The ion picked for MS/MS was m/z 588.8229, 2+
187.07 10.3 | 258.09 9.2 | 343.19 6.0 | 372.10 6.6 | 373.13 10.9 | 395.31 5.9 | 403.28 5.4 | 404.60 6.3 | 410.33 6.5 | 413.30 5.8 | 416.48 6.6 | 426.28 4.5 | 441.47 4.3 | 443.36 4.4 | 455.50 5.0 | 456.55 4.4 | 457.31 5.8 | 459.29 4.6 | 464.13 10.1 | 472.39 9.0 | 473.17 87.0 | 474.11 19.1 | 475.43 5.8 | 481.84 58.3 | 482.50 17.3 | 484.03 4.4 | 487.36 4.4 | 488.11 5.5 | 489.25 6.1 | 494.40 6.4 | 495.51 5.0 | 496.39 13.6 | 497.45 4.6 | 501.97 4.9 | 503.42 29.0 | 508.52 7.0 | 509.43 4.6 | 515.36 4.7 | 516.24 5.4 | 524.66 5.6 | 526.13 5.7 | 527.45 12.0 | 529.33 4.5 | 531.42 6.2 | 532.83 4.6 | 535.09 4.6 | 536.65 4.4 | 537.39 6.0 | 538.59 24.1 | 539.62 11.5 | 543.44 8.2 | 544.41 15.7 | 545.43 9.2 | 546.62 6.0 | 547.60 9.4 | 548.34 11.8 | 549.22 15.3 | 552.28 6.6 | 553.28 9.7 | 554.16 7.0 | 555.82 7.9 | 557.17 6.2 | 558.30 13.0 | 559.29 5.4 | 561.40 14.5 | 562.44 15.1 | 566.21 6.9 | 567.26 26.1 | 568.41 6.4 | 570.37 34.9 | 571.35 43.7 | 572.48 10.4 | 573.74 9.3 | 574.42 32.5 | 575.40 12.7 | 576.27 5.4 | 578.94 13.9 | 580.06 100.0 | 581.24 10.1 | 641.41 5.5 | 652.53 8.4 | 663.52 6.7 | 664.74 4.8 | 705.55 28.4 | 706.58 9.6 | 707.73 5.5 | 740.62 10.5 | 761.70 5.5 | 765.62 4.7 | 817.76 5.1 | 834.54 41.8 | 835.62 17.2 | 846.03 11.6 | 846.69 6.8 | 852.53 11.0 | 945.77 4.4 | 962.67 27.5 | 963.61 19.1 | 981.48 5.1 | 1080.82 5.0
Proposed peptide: TLQEMASLKR, 99%
Mods: none
Share of listed intensity explained: 34%
Bonds covered: 7 of 9
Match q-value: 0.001
Protein: Putative ATP-dependent RNA helicase DHX57 (Dhx57, Q6P5D3)
Protein's organism: Mus musculus
Observed mass: 1175.631 Da
Order taken from the database: L8-R10
Ion assignments: b3 at 343.19 | y3 at 416.48 | b4 at 472.39 | y8 2+ at 481.84 | y4 at 503.42 | y9 2+ at 538.59 | y5 at 574.42 | y5 13C at 575.40 | p-H2O 2+ at 580.06 | y6 at 705.55 | y6 13C at 706.58 | y7 at 834.54 | y7 13C at 835.62 | y8 at 962.67 | y8 13C at 963.61

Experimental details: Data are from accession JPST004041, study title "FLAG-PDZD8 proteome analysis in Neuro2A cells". Origin (species): Mus musculus. Conditions of this sample: strain: Neuro2A; material: cells; extract: anti-FLAG immunoprecipitate, SDS-PAGE. Proteolysis was carried out with trypsin. Acquired on LTQ Orbitrap. MS2 resolution: low (0.5 m/z tolerance).